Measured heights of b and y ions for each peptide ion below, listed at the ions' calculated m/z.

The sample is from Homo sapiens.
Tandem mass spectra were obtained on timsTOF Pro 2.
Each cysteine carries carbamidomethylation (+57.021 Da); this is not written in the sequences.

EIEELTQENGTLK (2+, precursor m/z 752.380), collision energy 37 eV
372.18	66	b3
418.27	44	y4
501.22	100	b4
532.31	42	y5
614.30	60	b5
661.35	77	y6
789.41	42	y7
890.46	44	y8
972.45	42	b8
1003.54	80	y9
1132.58	39	y10
1261.63	51	y11

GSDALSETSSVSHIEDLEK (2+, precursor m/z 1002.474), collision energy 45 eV
331.12	99	b4
389.24	82	y3
444.21	90	b5
504.27	88	y4
633.31	41	y5
660.28	100	b7
970.48	86	y8
1034.46	68	b11
1243.62	29	y11
1344.66	67	y12
1560.74	51	y14

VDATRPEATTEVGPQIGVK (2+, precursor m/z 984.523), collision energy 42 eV
303.20	67	y3
543.29	100	b5
698.42	81	y7
797.49	33	y8
1270.63	38	b12
1425.76	14	y14

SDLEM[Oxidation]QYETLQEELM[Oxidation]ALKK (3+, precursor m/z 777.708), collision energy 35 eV
316.15	61	b3
388.29	59	y3
445.19	60	b4
459.33	43	y4
592.23	100	b5
606.36	47	y5
660.37	69	y11^2+
719.45	24	y6
720.29	77	b6
724.89	70	y12^2+
806.42	69	y13^2+
848.49	45	y7
870.45	91	y14^2+
883.35	35	b7
943.97	75	y15^2+
977.53	32	y8
1008.49	60	y16^2+
1065.03	61	y17^2+
1105.59	43	y9
1448.77	36	y12

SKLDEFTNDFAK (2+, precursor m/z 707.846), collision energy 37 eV
216.13	35	b2
329.22	46	b3
365.22	38	y3
444.25	55	b4
480.25	42	y4
573.29	35	b5
594.29	29	y5
695.34	73	y6
720.36	39	b6
821.40	34	b7
842.40	39	y7
935.45	44	b8
971.45	48	y8
1050.47	13	b9
1086.47	100	y9
1197.54	21	b10
1199.56	58	y10
1268.58	33	b11

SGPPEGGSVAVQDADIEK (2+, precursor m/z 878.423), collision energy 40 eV
276.16	89	y2
389.24	69	y3
468.21	89	b5
525.23	86	b6
582.25	88	b7
669.28	68	b8
768.35	55	b9
818.39	61	y7
839.39	64	b10
917.46	47	y8
1087.56	52	y10
1174.59	63	y11
1288.64	36	y13
1367.61	60	b15
1514.73	100	y15